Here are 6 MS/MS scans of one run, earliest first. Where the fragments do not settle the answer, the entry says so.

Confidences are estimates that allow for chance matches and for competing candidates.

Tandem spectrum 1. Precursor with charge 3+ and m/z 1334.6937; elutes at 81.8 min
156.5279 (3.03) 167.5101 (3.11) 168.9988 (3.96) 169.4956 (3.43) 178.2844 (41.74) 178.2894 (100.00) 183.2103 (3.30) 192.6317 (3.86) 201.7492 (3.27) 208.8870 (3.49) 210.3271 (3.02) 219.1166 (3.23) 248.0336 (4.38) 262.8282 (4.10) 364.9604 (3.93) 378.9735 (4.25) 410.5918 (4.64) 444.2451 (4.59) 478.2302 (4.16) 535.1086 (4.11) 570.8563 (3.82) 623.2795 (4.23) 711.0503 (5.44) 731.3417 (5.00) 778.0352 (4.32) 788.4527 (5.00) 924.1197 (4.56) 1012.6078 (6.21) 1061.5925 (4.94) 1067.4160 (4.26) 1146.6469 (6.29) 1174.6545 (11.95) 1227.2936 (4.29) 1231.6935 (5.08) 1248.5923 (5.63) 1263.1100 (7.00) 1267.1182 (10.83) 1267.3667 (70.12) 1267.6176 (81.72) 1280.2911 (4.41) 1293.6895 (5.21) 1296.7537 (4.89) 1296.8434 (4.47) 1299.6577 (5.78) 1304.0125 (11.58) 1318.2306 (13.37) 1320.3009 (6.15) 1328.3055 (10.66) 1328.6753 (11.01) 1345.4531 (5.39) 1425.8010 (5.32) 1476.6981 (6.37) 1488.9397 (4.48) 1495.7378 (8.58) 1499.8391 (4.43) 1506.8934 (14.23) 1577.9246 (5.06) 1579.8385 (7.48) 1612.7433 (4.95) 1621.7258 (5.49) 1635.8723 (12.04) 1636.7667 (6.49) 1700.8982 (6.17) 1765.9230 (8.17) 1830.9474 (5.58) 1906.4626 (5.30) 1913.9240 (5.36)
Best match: LTAGEMQGGC[Carbamidomethyl]FTISSIGGLGTTHFAPIVNAPEVAILGVSK at M+1
Confidence in the match: about even, 60%
Runners-up: none
Assignments: 731.34 is b7, 1012.61 is y10, 1174.65 is y24^2, 1296.75 is y13, 1318.23 is y27^2, 1328.68 is precursor-NH3^3, 1506.89 is y15, 1577.92 is y16, 1635.87 is y33^2

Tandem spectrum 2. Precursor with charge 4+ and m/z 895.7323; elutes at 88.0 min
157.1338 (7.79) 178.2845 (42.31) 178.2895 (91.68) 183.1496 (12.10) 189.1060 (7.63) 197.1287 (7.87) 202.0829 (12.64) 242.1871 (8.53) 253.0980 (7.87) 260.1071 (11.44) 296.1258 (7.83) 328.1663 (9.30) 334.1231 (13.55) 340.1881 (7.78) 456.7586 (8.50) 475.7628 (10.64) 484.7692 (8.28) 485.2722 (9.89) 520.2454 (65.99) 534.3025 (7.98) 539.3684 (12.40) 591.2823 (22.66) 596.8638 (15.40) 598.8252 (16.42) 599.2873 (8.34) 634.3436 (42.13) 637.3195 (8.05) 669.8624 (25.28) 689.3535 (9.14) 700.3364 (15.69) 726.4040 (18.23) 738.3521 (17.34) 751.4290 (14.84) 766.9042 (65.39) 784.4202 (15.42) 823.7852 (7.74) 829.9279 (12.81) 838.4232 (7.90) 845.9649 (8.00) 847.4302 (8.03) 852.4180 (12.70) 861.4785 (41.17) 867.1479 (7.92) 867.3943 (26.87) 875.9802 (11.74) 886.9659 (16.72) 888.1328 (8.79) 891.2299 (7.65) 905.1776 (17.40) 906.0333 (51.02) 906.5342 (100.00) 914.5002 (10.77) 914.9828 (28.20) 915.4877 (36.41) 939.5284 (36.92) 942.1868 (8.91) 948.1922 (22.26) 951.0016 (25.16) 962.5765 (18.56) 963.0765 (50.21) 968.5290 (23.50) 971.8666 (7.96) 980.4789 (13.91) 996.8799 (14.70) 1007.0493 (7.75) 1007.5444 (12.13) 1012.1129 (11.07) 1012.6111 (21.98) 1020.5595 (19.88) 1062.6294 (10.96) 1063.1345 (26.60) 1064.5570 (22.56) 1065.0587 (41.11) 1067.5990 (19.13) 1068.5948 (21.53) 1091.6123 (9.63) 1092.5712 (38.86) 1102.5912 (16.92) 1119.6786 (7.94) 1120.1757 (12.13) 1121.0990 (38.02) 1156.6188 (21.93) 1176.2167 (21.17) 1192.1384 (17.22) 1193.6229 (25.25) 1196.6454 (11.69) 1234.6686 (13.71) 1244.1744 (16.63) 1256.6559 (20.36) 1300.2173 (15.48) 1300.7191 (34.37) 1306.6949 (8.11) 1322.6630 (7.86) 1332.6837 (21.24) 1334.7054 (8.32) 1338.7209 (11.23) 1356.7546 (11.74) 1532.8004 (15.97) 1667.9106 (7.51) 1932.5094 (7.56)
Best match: RVAVIGGGNSGVEAAIDLAGIVEHVTLLEFAPEM[Oxidation]K at M+1
Confidence in the match: highly likely, 90%
Runners-up: none
Calculated mass: 3577.8814 Da
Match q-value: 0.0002
Protein: Alkyl hydroperoxide reductase subunit F (ahpF, P35340)
Residues whose order the peaks leave open: R1-I5, G6-S10, L18-A19, G20-I21, V22-L27, P32-K35
Assignments: 475.76 is b11-H2O^2, 484.77 is b11^2, 485.27 is b11^2 13C, 520.25 is y4, 534.30 is b12^2, 539.37 is b5, 591.28 is y5, 598.83 is b13^2, 634.34 is b14^2, 669.86 is b15^2, 726.40 is b16^2, 738.35 is y6, 829.93 is y14^2, 867.15 is b27^3, 867.39 is y7, 875.98 is b19^2, 891.23 is precursor-NH3^4, 914.98 is y16^2, 915.49 is y16^2 13C, 968.53 is b11, 980.48 is y8, 996.88 is b30^3, 1007.05 is y18^2, 1007.54 is y18^2 13C, 1020.56 is b31^3, 1064.56 is y19^2, 1065.06 is y19^2 13C, 1067.60 is b12, 1068.59 is b12 13C, 1121.10 is y20^2, 1156.62 is y21^2, 1192.14 is y22^2, 1196.65 is b13, 1234.67 is b26-H2O^2, 1256.66 is y23^2, 1300.22 is b27^2, 1300.72 is b27^2 13C, 1334.71 is y25^2, 1338.72 is b15, 1356.75 is b28^2

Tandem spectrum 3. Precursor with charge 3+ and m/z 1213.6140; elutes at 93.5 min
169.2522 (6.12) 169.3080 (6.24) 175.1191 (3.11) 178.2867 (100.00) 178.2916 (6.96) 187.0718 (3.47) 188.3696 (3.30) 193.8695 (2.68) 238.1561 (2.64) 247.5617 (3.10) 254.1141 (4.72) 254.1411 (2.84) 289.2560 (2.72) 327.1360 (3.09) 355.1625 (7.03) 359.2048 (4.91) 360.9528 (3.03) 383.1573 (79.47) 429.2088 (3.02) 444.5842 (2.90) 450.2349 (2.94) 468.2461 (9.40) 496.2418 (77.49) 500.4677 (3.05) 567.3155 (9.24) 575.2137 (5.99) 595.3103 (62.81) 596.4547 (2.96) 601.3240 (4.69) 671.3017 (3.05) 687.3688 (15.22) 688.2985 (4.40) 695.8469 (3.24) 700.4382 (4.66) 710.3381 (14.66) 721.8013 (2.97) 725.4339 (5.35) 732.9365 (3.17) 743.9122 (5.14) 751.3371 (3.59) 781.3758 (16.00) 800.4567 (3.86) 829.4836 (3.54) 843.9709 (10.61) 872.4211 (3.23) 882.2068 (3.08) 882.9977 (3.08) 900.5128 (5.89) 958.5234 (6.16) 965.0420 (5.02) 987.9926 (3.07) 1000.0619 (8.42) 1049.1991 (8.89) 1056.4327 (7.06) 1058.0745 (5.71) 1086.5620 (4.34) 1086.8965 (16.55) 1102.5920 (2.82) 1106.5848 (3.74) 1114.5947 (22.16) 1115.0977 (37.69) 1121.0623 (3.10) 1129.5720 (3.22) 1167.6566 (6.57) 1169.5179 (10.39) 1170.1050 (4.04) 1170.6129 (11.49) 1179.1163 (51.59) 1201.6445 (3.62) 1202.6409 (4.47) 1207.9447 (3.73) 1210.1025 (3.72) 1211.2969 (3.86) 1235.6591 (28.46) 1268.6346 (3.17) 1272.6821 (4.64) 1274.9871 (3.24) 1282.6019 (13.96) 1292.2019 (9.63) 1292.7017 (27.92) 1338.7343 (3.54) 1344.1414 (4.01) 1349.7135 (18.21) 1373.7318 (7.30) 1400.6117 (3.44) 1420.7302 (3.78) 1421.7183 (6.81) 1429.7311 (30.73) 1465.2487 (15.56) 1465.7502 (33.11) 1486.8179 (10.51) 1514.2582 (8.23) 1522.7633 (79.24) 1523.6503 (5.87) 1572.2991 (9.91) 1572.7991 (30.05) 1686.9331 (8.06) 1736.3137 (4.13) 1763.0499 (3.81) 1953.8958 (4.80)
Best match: VN[Ammonia-loss]GELVDAC[Carbamidomethyl]DLIENDAQLSIITAKDEEGLEIIR
Confidence in the match: more likely than not, 70%
Runners-up: none
Assignments: 175.12 is y1, 187.07 is int GE, 254.11 is b3, 355.16 is a4, 383.16 is b4, 468.25 is a5, 496.24 is b5, 567.32 is a6, 595.31 is b6, 601.32 is y10^2, 687.37 is y12^2, 700.44 is y6, 710.34 is b7, 743.91 is y13^2, 781.38 is b8, 800.46 is y14^2, 829.48 is y7, 843.97 is y15^2, 900.51 is y16^2, 958.52 is y8, 1000.06 is y18^2, 1056.43 is b10, 1114.59 is y20^2, 1115.10 is y20^2 13C, 1169.52 is b11, 1170.11 is y21-H2O^2, 1170.61 is y21-NH3^2, 1179.12 is y21^2, 1201.64 is y10, 1202.64 is y10 13C, 1207.94 is precursor-NH3^3, 1235.66 is y22^2, 1272.68 is y11, 1282.60 is b12, 1292.20 is y23^2, 1292.70 is y23^2 13C, 1349.71 is y24^2, 1373.73 is y12, 1420.73 is y25-H2O^2, 1429.73 is y25^2, 1465.25 is y26^2, 1465.75 is y26^2 13C, 1486.82 is y13, 1514.26 is y27-NH3^2, 1522.76 is y27^2, 1572.30 is y28^2, 1572.80 is y28^2 13C, 1686.93 is y15

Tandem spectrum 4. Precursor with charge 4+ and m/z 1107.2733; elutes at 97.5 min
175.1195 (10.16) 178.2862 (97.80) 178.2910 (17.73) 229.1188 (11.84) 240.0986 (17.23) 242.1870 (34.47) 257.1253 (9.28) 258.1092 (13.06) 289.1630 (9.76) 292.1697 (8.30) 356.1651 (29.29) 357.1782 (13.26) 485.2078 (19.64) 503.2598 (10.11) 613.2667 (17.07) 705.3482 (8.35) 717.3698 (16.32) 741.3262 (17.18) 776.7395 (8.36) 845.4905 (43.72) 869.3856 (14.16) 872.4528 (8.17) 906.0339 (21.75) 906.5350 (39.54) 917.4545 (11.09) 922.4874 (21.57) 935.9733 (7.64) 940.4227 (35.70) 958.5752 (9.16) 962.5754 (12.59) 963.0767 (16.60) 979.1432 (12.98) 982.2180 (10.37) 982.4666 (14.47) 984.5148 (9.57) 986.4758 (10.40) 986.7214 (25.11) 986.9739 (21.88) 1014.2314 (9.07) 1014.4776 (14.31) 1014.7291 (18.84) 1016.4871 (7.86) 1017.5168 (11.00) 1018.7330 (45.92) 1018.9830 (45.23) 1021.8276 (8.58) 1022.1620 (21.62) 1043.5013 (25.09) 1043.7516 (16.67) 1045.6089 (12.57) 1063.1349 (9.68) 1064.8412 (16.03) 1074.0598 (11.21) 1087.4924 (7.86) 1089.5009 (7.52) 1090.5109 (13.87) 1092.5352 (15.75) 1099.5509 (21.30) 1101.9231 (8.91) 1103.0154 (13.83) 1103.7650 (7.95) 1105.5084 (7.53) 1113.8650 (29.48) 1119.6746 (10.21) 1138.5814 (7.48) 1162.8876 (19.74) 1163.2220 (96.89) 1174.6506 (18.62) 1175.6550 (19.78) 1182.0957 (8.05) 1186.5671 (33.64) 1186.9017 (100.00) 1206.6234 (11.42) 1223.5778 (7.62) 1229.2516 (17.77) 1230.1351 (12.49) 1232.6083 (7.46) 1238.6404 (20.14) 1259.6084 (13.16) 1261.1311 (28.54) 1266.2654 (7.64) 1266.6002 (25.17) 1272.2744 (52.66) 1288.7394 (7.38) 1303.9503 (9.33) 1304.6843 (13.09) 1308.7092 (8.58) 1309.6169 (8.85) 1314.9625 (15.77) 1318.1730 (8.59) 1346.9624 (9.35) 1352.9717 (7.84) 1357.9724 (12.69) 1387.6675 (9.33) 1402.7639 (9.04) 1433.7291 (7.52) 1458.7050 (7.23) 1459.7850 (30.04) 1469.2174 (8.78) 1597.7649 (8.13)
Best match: C[Pyro-carbamidomethyl]IVEQQQAFFEQGEEYMKPMVLADIAQAVEMHESTISR
Confidence in the match: about even, 40%
Runners-up: none
Assignments: 175.12 is y1, 356.17 is b3, 357.18 is int VEQ, 485.21 is b4, 613.27 is b5, 741.33 is b6, 869.39 is b7, 935.97 is y17^2, 940.42 is b8, 979.14 is y26^3, 1021.83 is y27^3, 1022.16 is y27^3 13C, 1064.84 is y28^3, 1087.49 is b9, 1089.50 is y9, 1099.55 is y20^2, 1103.02 is precursor-NH3^4, 1113.87 is y29^3, 1162.89 is y30^3, 1186.57 is y31^3, 1186.90 is y31^3 13C, 1229.25 is y32^3, 1259.61 is y11, 1387.67 is y12, 1458.71 is y13

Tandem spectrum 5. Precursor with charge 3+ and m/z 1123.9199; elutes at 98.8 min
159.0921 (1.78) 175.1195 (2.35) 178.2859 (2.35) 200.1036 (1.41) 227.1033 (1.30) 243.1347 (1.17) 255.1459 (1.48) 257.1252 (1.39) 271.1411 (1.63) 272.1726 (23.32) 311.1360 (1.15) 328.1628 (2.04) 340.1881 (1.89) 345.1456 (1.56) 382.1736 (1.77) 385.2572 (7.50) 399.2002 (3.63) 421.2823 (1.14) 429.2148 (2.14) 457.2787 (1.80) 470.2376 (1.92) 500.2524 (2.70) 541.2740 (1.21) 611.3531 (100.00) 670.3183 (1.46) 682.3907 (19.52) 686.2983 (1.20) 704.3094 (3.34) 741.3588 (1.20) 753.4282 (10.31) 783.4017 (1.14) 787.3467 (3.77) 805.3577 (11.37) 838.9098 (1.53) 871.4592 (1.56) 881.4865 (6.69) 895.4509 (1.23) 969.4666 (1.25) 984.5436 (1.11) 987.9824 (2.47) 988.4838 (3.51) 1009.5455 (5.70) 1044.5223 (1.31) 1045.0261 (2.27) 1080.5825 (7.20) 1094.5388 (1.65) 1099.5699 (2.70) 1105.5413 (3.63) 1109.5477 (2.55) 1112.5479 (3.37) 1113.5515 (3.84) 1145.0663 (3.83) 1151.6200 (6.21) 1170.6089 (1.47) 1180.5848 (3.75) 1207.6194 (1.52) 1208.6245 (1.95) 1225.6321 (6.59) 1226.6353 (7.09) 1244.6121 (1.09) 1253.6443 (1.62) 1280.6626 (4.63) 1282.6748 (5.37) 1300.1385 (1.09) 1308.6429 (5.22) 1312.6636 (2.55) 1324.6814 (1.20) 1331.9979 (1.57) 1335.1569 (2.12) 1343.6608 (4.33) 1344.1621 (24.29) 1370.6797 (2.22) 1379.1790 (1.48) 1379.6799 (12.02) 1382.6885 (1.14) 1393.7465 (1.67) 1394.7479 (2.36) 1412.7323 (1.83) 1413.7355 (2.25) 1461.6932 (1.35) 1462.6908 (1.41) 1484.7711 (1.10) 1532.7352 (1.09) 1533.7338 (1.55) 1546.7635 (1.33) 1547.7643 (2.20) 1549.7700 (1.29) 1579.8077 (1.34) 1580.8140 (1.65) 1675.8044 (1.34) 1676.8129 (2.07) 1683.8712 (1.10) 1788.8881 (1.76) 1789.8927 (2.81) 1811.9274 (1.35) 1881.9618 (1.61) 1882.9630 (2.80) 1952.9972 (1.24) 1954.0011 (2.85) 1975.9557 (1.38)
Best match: ELWAGM[Oxidation]TPPLLSSFEIDALEAAQQAAPELPR at M+2
Confidence in the match: highly likely, 90%
Runners-up: none
Calculated mass: 3366.6806 Da
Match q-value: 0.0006
Protein: Glycerophosphodiester phosphodiesterase, cytoplasmic (ugpQ, P10908)
Residues whose order the peaks leave open: E1-L2, G5-M6, P8-L10, S13-F14, D17-A18, P27-E28
Assignments: 159.09 is imm. W, 175.12 is y1, 200.10 is int AQ, 227.10 is int PE, 243.13 is b2, 255.15 is y2-NH3, 257.13 is int QQ, 271.14 is int AAQ, 272.17 is y2, 328.16 is int AQQ, 340.19 is int PEL, 385.26 is y3, 399.20 is int AAQQ, 421.28 is int PPLL, 429.21 is b3, 500.25 is b4, 611.35 is y5, 682.39 is y6, 686.30 is b6-H2O, 704.31 is b6, 741.36 is b7-CH4SO, 753.43 is y7, 787.35 is b7-H2O, 805.36 is b7, 881.49 is y8, 1009.55 is y9, 1080.58 is y10, 1094.54 is b10-H2O, 1112.55 is b10, 1113.55 is b10 13C, 1151.62 is y11, 1207.62 is b11-H2O, 1208.62 is b11-H2O 13C, 1225.63 is b11, 1226.64 is b11 13C, 1280.66 is y12, 1312.66 is b12, 1393.75 is y13, 1394.75 is y13 13C, 1546.76 is b14, 1547.76 is b14 13C, 1579.81 is y15, 1580.81 is y15 13C, 1675.80 is b15, 1676.81 is b15 13C, 1788.89 is b16, 1789.89 is b16 13C

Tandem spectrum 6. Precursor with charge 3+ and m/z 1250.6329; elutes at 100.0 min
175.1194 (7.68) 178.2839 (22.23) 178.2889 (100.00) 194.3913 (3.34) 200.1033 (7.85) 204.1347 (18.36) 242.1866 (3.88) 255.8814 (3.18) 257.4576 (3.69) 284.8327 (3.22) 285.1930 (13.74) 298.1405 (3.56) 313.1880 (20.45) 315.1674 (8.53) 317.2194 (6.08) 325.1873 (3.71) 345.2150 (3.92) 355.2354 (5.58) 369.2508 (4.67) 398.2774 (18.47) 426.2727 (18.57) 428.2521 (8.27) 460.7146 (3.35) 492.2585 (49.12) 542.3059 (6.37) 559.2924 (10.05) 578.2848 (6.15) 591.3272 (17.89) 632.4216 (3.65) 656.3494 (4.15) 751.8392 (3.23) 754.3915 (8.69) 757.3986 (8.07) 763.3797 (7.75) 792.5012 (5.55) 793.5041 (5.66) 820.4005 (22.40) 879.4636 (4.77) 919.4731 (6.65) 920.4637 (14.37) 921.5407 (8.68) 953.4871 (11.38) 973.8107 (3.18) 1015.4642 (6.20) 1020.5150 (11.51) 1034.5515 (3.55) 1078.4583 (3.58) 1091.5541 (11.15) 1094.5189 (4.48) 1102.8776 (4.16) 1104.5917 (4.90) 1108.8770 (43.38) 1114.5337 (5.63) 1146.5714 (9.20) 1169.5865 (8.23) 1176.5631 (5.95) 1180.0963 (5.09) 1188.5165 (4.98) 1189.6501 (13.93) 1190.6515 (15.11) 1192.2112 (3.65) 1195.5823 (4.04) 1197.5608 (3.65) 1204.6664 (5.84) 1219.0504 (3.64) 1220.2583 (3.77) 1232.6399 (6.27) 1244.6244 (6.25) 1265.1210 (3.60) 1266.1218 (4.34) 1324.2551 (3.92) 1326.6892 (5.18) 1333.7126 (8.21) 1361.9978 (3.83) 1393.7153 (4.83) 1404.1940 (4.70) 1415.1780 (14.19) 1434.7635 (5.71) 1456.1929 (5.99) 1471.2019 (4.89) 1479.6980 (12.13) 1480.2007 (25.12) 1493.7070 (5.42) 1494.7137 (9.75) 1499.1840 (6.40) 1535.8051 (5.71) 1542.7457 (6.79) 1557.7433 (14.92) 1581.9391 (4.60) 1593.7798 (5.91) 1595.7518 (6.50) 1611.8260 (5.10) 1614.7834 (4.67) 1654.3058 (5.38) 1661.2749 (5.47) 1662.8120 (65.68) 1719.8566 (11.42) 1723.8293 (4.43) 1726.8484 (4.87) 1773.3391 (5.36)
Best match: AAGLLPLGVEGENSADW[Dioxidation]IVVDLGDVIVHVMQEESR
Confidence in the match: less likely, 35%
Runners-up: none
Assignments: 175.12 is y1, 200.10 is b3, 285.19 is a4, 313.19 is b4, 355.24 is int AGLL, 398.28 is a5, 426.27 is b5, 792.50 is b9, 793.50 is b9 13C, 921.54 is b10, 1015.46 is y8, 1114.53 is y9, 1244.62 is precursor-H2O^3, 1265.12 is y22^2, 1326.69 is y11, 1415.18 is y25^2, 1479.70 is y26^2, 1480.20 is y26^2 13C, 1557.74 is y28^2, 1611.83 is y14, 1654.31 is y30-NH3^2, 1662.81 is y30^2, 1726.85 is y15

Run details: The biological material was derived from Escherichia coli. Experimental condition: fraction: peptide SEC fraction 5. Proteolytic enzyme: trypsin. Run on Orbitrap Fusion Lumos, fragmented with HCD.